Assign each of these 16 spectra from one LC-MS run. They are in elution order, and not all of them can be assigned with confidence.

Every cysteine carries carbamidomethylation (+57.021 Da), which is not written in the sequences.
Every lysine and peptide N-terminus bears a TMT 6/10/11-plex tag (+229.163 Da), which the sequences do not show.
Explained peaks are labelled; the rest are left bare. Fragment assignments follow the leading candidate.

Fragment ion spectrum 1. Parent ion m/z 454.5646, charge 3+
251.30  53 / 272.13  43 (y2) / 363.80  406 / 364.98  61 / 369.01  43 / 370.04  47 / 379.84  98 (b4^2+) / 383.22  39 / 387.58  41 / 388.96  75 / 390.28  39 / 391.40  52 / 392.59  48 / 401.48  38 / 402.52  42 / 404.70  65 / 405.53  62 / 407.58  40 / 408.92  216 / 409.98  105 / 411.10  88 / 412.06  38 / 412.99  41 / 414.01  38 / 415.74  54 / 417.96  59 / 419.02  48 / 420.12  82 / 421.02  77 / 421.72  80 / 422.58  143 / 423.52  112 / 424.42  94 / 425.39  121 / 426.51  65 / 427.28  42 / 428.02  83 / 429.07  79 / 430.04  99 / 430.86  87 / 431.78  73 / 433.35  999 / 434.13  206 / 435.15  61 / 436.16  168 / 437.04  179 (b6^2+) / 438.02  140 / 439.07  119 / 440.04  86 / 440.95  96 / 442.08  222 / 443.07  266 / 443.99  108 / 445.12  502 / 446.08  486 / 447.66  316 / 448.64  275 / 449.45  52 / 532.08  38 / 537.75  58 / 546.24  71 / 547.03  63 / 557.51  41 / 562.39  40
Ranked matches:
1. RDQEGGM[+15.9949]APR, 85%
Calculated mass: 1360.6720 Da
Matched intensity: 4%

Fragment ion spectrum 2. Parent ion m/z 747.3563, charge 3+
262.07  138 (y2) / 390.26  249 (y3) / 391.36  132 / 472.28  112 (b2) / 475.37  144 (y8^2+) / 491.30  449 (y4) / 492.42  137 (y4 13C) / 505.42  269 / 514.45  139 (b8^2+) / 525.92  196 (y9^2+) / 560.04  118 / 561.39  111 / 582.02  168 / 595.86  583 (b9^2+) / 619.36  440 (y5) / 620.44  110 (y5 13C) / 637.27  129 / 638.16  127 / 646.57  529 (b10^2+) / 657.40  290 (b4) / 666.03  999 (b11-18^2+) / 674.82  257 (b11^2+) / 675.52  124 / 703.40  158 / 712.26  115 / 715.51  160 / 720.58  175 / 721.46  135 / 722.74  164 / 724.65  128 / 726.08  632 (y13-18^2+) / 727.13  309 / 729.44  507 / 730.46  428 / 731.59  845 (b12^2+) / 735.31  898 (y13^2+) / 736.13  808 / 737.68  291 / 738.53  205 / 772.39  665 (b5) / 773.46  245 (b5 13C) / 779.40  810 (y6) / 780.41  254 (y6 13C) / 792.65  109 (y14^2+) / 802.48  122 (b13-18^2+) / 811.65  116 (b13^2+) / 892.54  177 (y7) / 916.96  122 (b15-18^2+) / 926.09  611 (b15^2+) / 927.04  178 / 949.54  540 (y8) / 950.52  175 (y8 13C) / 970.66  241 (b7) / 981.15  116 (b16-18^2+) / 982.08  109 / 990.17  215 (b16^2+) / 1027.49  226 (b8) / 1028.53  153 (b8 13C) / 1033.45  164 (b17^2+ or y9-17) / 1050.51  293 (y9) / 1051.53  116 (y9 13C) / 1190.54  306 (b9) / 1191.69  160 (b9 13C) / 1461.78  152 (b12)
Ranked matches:
1. NQGQDPTGYTGLCQTQSR, 99%
Calculated mass: 2239.0490 Da
Matched intensity: 72%

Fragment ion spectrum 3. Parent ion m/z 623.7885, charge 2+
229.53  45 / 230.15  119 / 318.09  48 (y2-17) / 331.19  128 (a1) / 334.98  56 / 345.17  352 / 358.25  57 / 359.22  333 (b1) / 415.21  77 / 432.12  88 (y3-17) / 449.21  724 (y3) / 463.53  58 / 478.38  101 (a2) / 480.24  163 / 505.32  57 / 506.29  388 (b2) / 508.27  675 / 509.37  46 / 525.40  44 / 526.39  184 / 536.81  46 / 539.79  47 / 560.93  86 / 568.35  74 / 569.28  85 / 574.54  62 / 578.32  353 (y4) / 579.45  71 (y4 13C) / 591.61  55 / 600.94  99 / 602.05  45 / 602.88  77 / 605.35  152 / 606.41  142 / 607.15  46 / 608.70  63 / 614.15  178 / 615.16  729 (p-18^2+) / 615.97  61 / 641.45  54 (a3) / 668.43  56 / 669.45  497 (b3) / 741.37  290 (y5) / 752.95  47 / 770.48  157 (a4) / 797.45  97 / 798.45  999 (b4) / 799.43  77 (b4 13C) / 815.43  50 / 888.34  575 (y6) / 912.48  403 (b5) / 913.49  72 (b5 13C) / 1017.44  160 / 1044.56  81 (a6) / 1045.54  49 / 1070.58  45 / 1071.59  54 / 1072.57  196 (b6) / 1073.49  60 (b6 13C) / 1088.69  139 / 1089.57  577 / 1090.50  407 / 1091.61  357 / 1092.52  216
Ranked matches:
1. EFYENCR, 99%
Calculated mass: 1245.5651 Da
Matched intensity: 54%
Protein: Polyamine aminopropyltransferase (speE, Q31QK9)
Residues: 174-180

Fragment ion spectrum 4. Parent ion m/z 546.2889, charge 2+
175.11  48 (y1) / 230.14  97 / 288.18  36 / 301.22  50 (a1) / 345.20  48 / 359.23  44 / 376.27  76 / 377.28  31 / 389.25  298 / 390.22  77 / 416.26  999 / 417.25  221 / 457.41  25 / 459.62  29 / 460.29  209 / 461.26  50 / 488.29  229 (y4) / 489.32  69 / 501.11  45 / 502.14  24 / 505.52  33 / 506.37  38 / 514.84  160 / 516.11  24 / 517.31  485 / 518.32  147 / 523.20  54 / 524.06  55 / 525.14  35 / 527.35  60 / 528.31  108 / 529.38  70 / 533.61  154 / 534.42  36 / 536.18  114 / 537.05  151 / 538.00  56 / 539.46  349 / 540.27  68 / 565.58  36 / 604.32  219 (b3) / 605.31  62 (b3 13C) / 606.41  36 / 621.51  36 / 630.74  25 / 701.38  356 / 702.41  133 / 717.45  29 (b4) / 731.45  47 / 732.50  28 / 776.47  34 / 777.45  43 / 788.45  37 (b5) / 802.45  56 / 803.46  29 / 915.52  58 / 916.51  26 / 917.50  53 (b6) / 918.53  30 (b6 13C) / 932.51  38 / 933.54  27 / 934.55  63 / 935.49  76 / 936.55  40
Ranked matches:
1. VCDLAER, 75%

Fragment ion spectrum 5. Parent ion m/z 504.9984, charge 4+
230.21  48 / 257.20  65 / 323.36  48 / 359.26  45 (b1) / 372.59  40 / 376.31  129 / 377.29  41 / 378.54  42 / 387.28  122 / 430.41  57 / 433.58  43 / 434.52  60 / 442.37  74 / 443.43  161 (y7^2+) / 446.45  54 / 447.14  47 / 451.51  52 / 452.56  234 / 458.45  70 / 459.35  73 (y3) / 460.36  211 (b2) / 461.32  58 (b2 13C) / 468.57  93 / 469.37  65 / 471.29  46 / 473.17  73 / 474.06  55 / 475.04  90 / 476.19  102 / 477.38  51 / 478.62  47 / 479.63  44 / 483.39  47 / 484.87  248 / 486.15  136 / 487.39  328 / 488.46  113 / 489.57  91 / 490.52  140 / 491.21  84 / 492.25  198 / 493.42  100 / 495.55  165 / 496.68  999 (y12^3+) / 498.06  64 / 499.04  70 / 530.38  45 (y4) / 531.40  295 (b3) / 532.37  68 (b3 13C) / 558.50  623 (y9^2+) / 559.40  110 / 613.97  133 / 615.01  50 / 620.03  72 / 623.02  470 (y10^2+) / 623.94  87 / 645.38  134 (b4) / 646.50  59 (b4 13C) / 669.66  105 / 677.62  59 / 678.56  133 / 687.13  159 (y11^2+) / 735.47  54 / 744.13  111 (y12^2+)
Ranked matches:
1. ETANQETEHAFAHFR, 99%
Calculated mass: 2015.9652 Da
Matched intensity: 44%
Protein: Rubrerythrin (Synpcc7942_1649, Q31MP0)
Residues: 47-61

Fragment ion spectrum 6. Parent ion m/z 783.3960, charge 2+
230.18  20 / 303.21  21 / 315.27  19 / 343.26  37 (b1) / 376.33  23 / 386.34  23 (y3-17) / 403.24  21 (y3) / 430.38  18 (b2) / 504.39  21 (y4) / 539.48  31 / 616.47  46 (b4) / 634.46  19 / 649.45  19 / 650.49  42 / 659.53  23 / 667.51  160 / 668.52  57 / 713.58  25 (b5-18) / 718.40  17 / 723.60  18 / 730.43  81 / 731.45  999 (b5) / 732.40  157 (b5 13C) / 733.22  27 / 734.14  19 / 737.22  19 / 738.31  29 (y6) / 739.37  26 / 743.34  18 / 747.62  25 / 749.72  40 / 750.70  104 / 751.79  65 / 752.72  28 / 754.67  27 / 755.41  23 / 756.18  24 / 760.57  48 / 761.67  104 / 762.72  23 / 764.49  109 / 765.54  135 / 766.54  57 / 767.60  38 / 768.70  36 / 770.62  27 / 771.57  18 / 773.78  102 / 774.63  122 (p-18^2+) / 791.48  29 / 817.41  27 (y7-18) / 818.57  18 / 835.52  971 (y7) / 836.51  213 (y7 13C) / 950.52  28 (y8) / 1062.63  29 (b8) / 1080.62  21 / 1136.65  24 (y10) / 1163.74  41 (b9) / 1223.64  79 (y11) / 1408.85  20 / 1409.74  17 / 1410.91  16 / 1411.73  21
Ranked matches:
1. ISGEDPYATPMR, 99%
Calculated mass: 1564.7758 Da
Matched intensity: 61%

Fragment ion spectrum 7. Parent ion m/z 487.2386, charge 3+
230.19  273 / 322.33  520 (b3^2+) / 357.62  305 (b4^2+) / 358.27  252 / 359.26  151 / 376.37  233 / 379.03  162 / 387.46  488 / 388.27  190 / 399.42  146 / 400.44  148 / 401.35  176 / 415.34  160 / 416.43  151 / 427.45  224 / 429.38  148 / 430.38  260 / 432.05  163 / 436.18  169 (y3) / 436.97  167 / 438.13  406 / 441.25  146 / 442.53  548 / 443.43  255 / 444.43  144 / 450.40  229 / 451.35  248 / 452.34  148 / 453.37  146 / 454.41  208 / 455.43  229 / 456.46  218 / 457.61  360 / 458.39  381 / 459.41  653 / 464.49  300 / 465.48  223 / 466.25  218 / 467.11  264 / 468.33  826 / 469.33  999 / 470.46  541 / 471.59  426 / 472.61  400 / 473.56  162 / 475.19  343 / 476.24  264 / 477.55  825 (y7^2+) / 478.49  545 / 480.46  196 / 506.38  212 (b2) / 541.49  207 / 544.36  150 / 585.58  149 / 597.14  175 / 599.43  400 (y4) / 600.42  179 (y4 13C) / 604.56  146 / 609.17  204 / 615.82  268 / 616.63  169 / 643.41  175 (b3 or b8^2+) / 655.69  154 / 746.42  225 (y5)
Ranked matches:
1. FEHAFYCTR, 90%
Calculated mass: 1458.6917 Da
Matched intensity: 17%
Protein: Sulfate adenylyltransferase (sat, Q31RJ2)
Residues: 326-334

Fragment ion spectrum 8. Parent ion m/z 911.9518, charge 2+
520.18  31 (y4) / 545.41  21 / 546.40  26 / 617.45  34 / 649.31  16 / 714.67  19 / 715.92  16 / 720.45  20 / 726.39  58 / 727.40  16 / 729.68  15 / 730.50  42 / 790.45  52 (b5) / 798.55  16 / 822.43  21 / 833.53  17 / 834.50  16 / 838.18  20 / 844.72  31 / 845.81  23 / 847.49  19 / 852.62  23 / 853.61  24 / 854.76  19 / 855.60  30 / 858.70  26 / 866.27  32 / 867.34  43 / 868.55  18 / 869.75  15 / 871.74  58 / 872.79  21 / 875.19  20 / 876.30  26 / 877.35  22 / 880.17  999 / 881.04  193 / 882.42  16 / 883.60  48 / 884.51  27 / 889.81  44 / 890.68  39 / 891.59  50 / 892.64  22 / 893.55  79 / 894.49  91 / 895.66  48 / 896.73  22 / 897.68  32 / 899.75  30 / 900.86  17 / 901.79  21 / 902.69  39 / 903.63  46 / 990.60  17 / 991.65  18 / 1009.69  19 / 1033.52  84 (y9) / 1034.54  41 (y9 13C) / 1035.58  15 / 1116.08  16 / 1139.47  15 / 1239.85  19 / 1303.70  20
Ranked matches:
1. AM[+15.9949]LNDSILAEANCR, 90%
Calculated mass: 1821.8916 Da
Matched intensity: 7%
Protein: Pentapeptide repeat (Synpcc7942_0521, Q31QW6)
Residues: 104-117

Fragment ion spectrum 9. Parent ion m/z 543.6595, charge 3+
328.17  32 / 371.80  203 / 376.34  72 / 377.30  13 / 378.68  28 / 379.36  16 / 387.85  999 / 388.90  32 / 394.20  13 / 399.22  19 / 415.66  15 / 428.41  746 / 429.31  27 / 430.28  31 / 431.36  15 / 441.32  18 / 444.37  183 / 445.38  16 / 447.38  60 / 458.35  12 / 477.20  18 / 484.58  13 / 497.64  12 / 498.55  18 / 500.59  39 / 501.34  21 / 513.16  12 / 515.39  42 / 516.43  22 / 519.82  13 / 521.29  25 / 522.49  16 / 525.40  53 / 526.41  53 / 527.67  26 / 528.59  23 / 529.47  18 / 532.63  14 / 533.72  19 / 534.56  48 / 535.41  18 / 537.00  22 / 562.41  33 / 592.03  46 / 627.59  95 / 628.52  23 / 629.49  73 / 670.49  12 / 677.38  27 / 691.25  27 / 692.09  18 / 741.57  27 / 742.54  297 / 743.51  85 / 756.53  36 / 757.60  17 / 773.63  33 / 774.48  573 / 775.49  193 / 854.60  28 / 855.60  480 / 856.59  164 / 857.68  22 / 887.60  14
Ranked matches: no peptide assigned

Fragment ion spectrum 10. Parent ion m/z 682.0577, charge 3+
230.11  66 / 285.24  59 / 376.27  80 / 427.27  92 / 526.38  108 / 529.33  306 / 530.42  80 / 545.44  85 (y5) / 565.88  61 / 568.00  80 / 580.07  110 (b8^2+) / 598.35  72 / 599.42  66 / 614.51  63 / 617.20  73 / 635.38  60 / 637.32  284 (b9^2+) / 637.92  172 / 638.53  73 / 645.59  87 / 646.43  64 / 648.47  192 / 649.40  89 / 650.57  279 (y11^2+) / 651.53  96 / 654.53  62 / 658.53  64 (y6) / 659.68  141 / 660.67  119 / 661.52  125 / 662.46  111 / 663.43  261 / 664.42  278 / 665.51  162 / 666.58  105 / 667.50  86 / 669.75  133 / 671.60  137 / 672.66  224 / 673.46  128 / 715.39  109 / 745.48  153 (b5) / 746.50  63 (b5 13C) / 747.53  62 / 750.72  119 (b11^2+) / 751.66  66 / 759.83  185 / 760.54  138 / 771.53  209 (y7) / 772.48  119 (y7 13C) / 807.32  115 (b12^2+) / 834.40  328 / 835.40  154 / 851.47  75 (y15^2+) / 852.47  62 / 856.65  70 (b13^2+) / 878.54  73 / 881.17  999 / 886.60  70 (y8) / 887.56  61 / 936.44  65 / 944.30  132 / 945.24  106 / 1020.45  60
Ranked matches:
1. LTVSDRQEDLILVASR, 90%
Calculated mass: 2043.1527 Da
Matched intensity: 21%
Protein: inositol-phosphate phosphatase (Synpcc7942_0173, Q31RW4)
Residues: 162-177

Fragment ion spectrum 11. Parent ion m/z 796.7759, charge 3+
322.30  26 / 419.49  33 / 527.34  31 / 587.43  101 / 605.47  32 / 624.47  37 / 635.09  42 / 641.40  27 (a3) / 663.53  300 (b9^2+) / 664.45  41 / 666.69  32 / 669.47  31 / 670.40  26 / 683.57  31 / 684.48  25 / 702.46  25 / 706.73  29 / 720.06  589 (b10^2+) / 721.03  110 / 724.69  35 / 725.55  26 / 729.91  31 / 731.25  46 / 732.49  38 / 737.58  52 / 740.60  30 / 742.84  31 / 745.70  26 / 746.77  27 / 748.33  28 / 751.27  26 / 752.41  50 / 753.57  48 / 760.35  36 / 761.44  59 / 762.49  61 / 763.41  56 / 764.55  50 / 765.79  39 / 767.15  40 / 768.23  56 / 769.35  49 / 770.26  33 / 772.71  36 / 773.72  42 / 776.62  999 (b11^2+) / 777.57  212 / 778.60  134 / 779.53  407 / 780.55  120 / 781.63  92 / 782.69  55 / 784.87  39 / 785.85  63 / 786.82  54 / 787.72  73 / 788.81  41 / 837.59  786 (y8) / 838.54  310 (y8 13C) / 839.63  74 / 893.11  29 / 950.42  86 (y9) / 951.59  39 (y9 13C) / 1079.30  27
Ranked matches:
1. IYYDQQDLGLIPAPQLVGR, 90%
Calculated mass: 2387.3052 Da
Matched intensity: 50%

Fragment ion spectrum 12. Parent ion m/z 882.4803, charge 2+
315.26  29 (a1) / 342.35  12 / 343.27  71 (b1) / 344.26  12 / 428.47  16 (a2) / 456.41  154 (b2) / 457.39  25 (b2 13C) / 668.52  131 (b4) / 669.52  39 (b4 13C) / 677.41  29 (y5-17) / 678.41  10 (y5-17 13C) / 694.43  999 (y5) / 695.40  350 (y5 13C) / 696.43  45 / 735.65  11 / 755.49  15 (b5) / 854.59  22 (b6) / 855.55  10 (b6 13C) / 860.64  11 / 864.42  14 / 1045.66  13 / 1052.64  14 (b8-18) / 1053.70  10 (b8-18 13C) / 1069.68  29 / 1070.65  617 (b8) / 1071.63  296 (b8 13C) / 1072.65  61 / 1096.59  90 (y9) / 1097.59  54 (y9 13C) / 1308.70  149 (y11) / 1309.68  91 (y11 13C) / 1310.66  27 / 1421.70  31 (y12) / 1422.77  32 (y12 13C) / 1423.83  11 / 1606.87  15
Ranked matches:
1. IIPDSVTDPFFQR, 99%
Calculated mass: 1762.9457 Da
Matched intensity: 93%

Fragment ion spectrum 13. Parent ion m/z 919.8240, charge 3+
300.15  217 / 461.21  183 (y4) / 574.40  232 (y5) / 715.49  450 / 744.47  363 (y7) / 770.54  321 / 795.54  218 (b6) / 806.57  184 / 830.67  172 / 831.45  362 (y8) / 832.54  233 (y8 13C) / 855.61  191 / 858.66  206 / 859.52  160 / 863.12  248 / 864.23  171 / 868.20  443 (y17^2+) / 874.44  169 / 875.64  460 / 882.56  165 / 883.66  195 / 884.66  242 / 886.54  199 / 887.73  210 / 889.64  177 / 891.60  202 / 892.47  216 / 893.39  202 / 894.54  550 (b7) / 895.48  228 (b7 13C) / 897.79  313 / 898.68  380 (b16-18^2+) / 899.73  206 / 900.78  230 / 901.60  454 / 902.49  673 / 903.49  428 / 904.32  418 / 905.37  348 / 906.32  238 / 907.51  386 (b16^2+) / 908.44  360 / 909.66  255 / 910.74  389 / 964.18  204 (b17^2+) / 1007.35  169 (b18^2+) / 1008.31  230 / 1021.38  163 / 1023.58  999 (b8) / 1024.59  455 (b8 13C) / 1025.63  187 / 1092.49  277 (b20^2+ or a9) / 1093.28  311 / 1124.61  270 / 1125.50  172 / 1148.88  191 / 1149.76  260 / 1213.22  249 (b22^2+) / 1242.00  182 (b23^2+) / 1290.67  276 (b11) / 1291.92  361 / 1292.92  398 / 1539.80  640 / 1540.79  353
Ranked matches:
1. QGPSPVVEPGITSGDYLSGLLQGTR, 90%
Calculated mass: 2756.4548 Da
Matched intensity: 34%
Protein: Glucose-6-phosphate isomerase (pgi, Q31LL0)
Residues: 376-400

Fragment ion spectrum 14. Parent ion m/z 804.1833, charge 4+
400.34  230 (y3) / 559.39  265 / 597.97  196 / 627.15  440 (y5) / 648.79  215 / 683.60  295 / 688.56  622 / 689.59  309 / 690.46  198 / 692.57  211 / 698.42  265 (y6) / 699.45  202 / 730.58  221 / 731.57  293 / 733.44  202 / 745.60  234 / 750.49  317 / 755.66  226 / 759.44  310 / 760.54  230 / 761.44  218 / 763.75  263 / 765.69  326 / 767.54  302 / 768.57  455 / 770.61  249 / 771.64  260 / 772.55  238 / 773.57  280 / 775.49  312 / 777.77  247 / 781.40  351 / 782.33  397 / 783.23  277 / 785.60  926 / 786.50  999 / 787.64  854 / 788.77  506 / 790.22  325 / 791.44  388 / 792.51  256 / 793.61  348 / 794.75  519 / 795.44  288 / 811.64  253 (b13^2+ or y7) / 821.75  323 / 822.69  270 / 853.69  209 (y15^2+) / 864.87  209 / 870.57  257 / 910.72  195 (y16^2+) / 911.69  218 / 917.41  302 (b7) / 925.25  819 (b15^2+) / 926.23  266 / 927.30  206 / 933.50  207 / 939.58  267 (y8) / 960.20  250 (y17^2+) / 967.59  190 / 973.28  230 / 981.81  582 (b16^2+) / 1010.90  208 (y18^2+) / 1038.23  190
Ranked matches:
1. GSPFADINYTVNLQVLPSEQIAQVQPR, 90%
Calculated mass: 3212.7033 Da
Matched intensity: 19%
Protein: Inner membrane protein-like (Synpcc7942_1617, Q31MS2)
Residues: 118-144

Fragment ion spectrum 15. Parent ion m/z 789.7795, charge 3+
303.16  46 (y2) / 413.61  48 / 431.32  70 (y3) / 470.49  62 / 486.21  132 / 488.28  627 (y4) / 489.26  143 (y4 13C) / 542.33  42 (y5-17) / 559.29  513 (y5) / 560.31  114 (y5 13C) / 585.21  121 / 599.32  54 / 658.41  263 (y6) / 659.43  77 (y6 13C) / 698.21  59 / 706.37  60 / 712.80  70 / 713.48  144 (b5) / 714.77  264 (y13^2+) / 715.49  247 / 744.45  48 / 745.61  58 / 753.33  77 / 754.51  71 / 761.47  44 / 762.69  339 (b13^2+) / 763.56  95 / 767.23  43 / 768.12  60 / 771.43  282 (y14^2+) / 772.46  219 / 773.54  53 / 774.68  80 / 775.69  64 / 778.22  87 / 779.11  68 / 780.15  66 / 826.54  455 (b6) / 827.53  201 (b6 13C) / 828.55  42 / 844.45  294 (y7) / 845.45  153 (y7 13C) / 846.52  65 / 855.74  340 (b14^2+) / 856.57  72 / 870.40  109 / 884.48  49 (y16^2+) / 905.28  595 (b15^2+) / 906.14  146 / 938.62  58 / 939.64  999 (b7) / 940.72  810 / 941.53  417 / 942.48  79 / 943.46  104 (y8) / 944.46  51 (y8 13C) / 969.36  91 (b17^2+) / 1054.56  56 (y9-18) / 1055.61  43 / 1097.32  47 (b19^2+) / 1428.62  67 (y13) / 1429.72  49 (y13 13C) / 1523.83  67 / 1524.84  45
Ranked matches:
1. IISGLILPDSGEVWVAGQQR, 99%
Calculated mass: 2366.3161 Da
Matched intensity: 62%
Protein: ATPase (Synpcc7942_0350, Q31RD7)
Residues: 83-102

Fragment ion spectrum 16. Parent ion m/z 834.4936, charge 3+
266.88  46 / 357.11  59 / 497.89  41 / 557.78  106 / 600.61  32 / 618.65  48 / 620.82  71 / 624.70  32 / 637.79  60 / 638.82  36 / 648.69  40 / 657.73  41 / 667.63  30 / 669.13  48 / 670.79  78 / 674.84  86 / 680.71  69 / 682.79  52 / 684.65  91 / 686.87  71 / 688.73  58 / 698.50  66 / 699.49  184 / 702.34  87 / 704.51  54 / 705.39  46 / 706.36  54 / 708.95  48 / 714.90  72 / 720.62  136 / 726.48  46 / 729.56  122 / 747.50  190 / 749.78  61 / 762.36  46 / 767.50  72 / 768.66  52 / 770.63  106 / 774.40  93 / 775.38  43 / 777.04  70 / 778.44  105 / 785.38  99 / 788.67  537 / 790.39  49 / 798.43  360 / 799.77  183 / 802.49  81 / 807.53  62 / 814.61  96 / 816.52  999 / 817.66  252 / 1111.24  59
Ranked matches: unknown

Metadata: Sample: Synechococcus elongatus PCC 7942 = FACHB-805. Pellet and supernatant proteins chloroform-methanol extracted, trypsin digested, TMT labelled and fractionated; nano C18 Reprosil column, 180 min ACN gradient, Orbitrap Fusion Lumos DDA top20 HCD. Experimental condition: strain: PCC 7942; time: dawn; extract: insoluble pellet fraction. Protease for the digest: trypsin. Precursors were fragmented using CID; instrument: Orbitrap Fusion Lumos. Fragments were measured at unit resolution, so match them within 0.5 m/z.